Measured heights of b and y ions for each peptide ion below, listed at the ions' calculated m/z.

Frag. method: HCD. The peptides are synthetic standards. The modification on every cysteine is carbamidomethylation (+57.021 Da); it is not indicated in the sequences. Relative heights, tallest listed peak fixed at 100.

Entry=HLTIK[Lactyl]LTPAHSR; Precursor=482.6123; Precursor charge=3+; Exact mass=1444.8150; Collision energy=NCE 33
175.119 / 26% y1, 200.109 / 4% y3++, 251.150 / 32% b2, 262.151 / 7% y2, 284.154 / 17% y5++
333.203 / 9% b5++, 334.677 / 6% y6++, 352.198 / 9% b3, 399.210 / 12% y3, 440.269 / 7% b7++
465.282 / 10% b4, 470.247 / 13% y4, 567.300 / 100% y5, 665.398 / 24% b5, 668.347 / 18% y6
778.482 / 8% b6, 781.432 / 16% y7, 879.530 / 3% b7, 981.548 / 3% y8

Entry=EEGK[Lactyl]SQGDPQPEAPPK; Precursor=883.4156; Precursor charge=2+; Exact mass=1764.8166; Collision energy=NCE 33
147.113 / 21% y1, 244.166 / 22% y2, 259.092 / 5% b2, 316.114 / 3% b3, 341.218 / 100% y3
412.255 / 20% y4, 516.230 / 6% b4, 638.351 / 43% y6, 731.321 / 3% b6, 863.462 / 53% y8
978.489 / 6% y9, 1035.510 / 19% y10, 1163.569 / 8% y11, 1250.601 / 27% y12

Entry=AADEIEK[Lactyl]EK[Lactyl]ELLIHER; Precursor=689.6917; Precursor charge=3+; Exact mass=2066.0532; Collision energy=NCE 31
143.081 / 91% b2, 175.119 / 38% y1, 221.114 / 6% y3++, 258.108 / 40% b3, 277.656 / 3% y4++
304.162 / 17% y2, 334.198 / 4% y5++, 387.151 / 31% b4, 390.740 / 4% y6++, 441.220 / 100% y3
455.261 / 8% y7++, 500.235 / 10% b5, 554.305 / 65% y4, 555.319 / 18% y8++, 619.841 / 8% y9++
629.278 / 1% b6, 667.389 / 37% y5, 700.843 / 1% b11++, 719.899 / 31% y10++, 780.473 / 35% y6
784.420 / 23% y11++, 840.962 / 19% y12++, 882.457 / 2% b14++, 905.483 / 15% y13++, 909.515 / 34% y7
958.436 / 4% b8, 962.997 / 26% y14++, 998.515 / 10% y15++, 1109.631 / 35% y8, 1158.552 / 2% b9
1238.674 / 14% y9, 1438.790 / 9% y10, 1567.833 / 7% y11

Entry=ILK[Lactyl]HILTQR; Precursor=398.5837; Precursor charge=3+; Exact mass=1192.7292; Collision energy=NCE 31
175.119 / 46% y1, 202.616 / 2% y3++, 227.175 / 31% b2, 282.679 / 11% b4++, 303.178 / 1% y2
315.700 / 1% y5++, 384.230 / 100% y6++, 395.763 / 3% b6++, 404.225 / 49% y3, 427.292 / 8% b3
484.288 / 89% y7++, 517.309 / 79% y4, 540.830 / 71% y8++, 564.350 / 24% b4, 630.393 / 74% y5
677.434 / 10% b5, 767.452 / 77% y6, 967.568 / 1% y7

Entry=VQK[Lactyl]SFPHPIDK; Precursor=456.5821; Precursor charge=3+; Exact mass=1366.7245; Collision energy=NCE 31
147.113 / 24% y1, 228.134 / 16% b2, 236.642 / 3% y4++, 258.145 / 1% b4++, 262.140 / 12% y2
305.171 / 4% y5++, 353.698 / 11% y6++, 375.224 / 6% y3, 427.232 / 3% y7++, 428.250 / 5% b3
448.735 / 4% b7++, 470.748 / 5% y8++, 472.277 / 47% y4, 570.806 / 100% y9++, 609.336 / 7% y5
634.835 / 3% y10++, 662.351 / 1% b5, 706.388 / 28% y6, 759.404 / 1% b6, 853.457 / 5% y7
940.489 / 10% y8

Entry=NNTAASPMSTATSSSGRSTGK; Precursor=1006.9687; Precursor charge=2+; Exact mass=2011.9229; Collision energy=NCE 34
147.113 / 33% y1, 229.093 / 100% b2, 330.141 / 77% b3, 401.178 / 65% b4, 472.215 / 41% b5
548.315 / 59% y5, 679.322 / 65% y14++, 779.401 / 33% y8, 787.340 / 31% b8, 874.372 / 58% b9
1321.569 / 41% b14

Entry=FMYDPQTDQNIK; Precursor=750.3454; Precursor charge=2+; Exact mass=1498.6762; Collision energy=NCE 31
147.113 / 23% y1, 260.197 / 1% y2, 279.116 / 88% b2, 374.240 / 9% y3, 423.719 / 1% y7++
472.246 / 52% y8++, 502.298 / 14% y4, 557.206 / 7% b4, 617.325 / 21% y5, 718.373 / 51% y6
846.432 / 12% y7, 943.484 / 100% y8, 1058.511 / 32% y9, 1221.575 / 39% y10, 1352.615 / 5% y11

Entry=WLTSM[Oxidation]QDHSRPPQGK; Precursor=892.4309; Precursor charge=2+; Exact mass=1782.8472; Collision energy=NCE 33
300.171 / 30% b2, 526.298 / 100% y5, 742.849 / 40% y13++, 769.432 / 34% y7, 906.490 / 52% y8
1149.576 / 38% y10